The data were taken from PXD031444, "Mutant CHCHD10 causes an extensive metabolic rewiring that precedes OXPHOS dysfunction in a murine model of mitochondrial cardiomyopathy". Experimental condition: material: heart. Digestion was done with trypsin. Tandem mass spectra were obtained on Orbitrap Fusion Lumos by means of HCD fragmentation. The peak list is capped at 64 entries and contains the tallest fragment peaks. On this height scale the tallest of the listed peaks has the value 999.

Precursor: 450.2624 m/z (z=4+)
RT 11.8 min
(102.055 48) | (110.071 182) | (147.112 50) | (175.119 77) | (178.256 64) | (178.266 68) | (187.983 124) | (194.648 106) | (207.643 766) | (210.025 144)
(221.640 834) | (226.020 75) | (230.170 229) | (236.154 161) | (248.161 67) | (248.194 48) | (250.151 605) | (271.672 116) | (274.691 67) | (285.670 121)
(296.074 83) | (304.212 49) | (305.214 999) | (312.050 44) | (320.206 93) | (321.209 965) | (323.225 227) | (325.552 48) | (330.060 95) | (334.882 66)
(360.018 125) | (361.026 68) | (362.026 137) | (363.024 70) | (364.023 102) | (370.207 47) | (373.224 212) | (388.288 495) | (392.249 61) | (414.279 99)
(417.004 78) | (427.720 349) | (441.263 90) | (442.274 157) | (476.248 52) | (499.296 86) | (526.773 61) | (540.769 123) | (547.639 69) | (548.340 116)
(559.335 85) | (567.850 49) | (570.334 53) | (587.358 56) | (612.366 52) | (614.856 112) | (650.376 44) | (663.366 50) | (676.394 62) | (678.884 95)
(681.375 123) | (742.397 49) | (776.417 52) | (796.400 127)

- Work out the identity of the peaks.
  110.071 = Imm-H, 221.640 = b(1)++, 250.151 = b(2)++, 285.670 = b(3)++, 305.214 = intact tag, 334.882 = b(4)+++, 373.224 = b(5)+++, 414.279 = a(1), 442.274 = b(1), 499.296 = b(2), 559.335 = b(5)++, 570.334 = b(3), 614.856 = y(5)++, 650.376 = y(6)++, 663.366 = y(3)-H2O, 676.394 = int GAK[+304.2071]D, 678.884 = y(7)++, 681.375 = y(3), 796.400 = y(4)

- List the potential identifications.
  - [+304.2071]-HGAK[+304.2071]DK[+304.2071]DD, probability 98%

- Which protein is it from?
  Myosin regulatory light chain 12B (Myl12b, Q3THE2), residues 165 to 172; the same sequence is also encoded elsewhere (other genes: 5).

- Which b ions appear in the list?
  b1, b2, b3, b4 and b5.